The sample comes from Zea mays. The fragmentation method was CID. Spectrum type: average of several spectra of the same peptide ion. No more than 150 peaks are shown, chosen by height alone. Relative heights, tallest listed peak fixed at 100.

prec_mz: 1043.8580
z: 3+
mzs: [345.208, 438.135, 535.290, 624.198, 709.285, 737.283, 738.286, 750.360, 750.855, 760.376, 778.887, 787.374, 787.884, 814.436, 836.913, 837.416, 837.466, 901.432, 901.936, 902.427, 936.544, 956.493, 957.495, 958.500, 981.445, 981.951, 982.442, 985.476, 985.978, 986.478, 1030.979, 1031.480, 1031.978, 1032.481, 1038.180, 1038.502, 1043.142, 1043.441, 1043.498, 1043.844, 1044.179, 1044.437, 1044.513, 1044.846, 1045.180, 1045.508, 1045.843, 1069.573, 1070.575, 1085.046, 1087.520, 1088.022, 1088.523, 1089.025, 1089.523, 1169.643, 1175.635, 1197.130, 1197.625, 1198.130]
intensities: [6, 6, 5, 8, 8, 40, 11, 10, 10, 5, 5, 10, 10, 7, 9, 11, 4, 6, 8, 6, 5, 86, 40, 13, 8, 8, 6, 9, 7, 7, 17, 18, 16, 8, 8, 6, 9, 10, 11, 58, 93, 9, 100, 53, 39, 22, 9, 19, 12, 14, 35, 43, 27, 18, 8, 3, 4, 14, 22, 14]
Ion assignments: 1044.51 = precursor+++ 13C2, 1044.18 = precursor+++ 13C, 956.49 = y9, 1043.84 = precursor+++, 1044.85 = precursor+++ 13C3, 1088.02 = b19++ 13C, 737.28 = b6, 957.50 = y9 13C, 1087.52 = b19++, 1088.52 = b19++ 13C2, 1197.63 = y22++ 13C, 1069.57 = y10, 1031.48 = b18++ 13C, 1089.03 = b19++ 13C3, 1030.98 = b18++, 1031.98 = b18++ 13C2, 1197.13 = y22++, 1198.13 = y22++ 13C2, 958.50 = y9 13C2, 1070.58 = y10 13C, 837.42 = b15++ 13C, 738.29 = b6 13C, 787.37 = b14++, 787.88 = b14++ 13C, 836.91 = b15++, 624.20 = b5, 981.95 = b17++ 13C, 1032.48 = b18++ 13C3, 901.94 = b16++ 13C, 981.45 = b17++, 709.29 = a6, 345.21 = y3, 902.43 = b16++ 13C2, 901.43 = b16++, 982.44 = b17++ 13C2, 438.14 = b3, 535.29 = y10++, 778.89 = y14++, 760.38 = y7
Rank 1: NC[Carbamidomethyl]YDALPENGKVIVVEC[Carbamidomethyl]VLPVNTEATPK
Assignment confidence: high
Could also be: none found
Protein: Caffeic acid 3-O-methyltransferase (COMT, Q06509)
Protein's organism: Zea mays
Order not shown by the fragments: N1-Y3, D4-A5, P7-V14, P20-V21, N22-A25, T26-K28